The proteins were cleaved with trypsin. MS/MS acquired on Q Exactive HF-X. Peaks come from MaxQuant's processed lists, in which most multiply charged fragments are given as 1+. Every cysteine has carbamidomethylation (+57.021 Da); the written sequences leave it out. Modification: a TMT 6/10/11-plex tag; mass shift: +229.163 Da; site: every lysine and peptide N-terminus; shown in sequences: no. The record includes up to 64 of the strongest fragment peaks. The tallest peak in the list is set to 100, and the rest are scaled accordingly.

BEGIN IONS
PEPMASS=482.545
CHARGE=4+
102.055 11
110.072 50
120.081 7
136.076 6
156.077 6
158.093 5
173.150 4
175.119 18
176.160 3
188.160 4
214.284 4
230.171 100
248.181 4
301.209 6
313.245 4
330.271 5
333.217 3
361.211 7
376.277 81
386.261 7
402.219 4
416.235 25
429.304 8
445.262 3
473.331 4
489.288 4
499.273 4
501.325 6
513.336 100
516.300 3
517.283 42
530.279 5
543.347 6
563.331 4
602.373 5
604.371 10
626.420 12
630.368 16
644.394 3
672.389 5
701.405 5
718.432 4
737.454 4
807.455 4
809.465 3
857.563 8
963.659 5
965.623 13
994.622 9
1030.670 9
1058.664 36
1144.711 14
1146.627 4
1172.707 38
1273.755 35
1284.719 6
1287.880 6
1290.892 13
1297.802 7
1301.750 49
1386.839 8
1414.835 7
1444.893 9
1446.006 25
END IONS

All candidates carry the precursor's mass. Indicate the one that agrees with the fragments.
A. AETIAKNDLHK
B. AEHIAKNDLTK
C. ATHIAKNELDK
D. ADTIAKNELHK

Answer: D, ADTIAKNELHK. Matches (b and y ions) = 7 for A, 2 for B, 2 for C and 13 for D.

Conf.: confident
Marked peaks: imm E (102.055); imm H (110.072); whole tag (230.171); b(1) (301.209); y(1) (376.277); b(2) (416.235); AK internal (429.304); a(3) (489.288); b(3)-H2O (499.273); y(2) (513.336); b(3) (517.283); AKN internal (543.347); a(4) (602.373); y(3) (626.420); b(4) (630.368); AKNE internal (672.389); b(5) (701.405); y(4)-H2O (737.454); a(6) (1030.670); b(6) (1058.664); a(7) (1144.711); b(7) (1172.707); a(8) (1273.755); b(8)-NH3 (1284.719); y(7) (1297.802); b(8) (1301.750); a(9) (1386.839); b(9) (1414.835)